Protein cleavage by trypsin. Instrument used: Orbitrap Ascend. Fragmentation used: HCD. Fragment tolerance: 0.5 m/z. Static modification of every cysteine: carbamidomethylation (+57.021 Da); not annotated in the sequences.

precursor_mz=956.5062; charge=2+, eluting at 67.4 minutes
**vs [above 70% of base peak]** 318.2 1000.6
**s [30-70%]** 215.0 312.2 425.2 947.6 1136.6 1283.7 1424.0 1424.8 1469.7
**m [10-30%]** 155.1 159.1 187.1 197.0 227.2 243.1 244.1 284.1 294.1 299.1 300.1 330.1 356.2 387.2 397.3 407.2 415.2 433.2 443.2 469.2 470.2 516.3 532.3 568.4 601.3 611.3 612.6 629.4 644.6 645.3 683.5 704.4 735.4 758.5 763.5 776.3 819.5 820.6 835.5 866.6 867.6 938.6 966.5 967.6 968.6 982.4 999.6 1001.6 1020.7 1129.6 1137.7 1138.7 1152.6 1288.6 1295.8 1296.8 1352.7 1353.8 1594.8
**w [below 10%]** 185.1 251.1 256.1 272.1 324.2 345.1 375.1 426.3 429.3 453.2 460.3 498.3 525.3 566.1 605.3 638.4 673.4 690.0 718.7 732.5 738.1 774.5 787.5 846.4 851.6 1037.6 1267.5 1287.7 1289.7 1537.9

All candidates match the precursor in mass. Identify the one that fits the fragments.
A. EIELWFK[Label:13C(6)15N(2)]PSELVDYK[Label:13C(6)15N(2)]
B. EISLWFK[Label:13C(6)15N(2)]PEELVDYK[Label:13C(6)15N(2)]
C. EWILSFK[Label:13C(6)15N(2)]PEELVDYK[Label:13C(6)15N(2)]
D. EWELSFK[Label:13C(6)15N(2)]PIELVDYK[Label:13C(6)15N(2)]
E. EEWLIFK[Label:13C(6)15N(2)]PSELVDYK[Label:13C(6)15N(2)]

Final answer: B, EISLWFK[Label:13C(6)15N(2)]PEELVDYK[Label:13C(6)15N(2)]. Tally of matched b and y ions: 11 for A, 21 for B, 16 for C, 9 for D and 9 for E.

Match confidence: 99%
Peak annotations: y1+ at 155.1; imm W at 159.1; a2+ at 215.0; b2+ at 243.1; b3-H2O+ at 312.2; y2+ at 318.2; b3+ at 330.1; a4+ or y3-H2O+ at 415.2; b4-H2O+ at 425.2; b4-H2O+ 13C at 426.3; y3+ at 433.2; b4+ at 443.2; y4+ at 532.3; a5+ at 601.3; b5-H2O+ at 611.3; b5+ at 629.4; y5+ at 645.3; y11++ at 735.4; b6-H2O+ at 758.5; y6+ at 774.5; b6+ at 776.3; y13++ at 835.5; precursor-H2O++ at 947.6; y8-H2O+ at 982.4; y8+ at 1000.6; y8+ 13C at 1001.6; y9+ at 1136.6; y9+ 13C at 1137.7; y10+ at 1283.7; a11+ at 1352.7; y11+ at 1469.7; b13+ at 1594.8